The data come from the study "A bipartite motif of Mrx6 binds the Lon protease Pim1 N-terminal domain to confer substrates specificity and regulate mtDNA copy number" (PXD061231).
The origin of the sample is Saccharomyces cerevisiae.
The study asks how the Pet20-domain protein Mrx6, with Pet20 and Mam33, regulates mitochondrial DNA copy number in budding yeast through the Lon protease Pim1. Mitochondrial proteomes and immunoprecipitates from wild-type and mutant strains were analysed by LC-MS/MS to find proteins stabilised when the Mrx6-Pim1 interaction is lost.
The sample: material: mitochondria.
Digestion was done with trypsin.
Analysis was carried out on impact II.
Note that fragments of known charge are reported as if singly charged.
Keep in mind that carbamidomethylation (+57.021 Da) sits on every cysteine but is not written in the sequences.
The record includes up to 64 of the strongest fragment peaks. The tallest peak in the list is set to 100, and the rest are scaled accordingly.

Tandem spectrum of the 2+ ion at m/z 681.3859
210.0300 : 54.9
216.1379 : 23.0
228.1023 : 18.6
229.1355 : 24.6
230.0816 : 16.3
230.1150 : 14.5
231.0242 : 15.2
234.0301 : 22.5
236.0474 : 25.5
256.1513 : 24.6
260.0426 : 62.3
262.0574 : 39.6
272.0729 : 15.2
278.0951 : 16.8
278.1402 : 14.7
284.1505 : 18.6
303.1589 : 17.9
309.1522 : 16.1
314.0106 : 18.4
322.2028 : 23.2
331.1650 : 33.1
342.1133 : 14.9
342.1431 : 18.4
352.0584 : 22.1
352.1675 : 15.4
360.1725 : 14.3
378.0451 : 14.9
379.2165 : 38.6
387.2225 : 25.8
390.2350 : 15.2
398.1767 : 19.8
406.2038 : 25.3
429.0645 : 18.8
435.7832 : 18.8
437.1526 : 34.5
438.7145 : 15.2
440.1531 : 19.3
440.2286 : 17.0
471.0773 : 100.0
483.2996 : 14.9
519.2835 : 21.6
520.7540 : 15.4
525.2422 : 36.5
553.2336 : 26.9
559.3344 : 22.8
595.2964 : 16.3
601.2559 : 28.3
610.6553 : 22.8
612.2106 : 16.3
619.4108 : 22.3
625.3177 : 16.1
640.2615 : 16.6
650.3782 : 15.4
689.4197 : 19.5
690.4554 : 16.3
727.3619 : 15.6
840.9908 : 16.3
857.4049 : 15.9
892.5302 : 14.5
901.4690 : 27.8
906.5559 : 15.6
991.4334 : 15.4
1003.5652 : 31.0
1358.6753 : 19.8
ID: IDIQLEYLINK
P(correct): 0.60
Other candidates: -
Neutral mass: 1360.757 Da
Identified fragments:
mz,ion
650.38,y5
892.53,y7
1003.57,y8-NH3